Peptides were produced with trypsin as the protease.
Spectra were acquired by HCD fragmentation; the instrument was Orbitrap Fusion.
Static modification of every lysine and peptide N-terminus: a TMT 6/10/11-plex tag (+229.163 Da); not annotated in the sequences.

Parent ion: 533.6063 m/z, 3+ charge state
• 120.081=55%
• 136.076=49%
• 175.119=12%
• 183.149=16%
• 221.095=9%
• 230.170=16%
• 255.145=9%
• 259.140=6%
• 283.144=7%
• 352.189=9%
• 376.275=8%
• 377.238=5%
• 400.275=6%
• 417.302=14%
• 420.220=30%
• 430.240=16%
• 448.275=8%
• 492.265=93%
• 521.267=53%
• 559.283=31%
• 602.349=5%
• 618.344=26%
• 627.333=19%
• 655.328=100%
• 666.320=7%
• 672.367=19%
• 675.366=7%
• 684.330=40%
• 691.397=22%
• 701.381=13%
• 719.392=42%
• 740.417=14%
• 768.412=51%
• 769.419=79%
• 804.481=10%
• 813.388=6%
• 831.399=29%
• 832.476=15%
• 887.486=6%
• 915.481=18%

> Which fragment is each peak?
mz,ion
175.119,y1
420.220,y4
521.267,y5
684.330,y6
831.399,y7
377.238,b1
492.265,b2
655.328,b3
768.412,b4
915.481,b5
259.140,y2-NH3
666.320,y6-H2O
813.388,y7-H2O
627.333,a3
740.417,a4
887.486,a5
120.081,imm(F)
136.076,imm(Y)
230.170,cleaved tag

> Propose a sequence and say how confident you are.
FDYIFYTGSTR
Probability correct: 99%

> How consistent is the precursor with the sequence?
Against the calculated m/z of 533.6066, the error is -0.5 ppm.

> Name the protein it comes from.
Aldehyde dehydrogenase type III, isoform Q (Aldh-III, A0A0C4DHC8), residues 247 to 257; number of other genes with the same peptide: 2.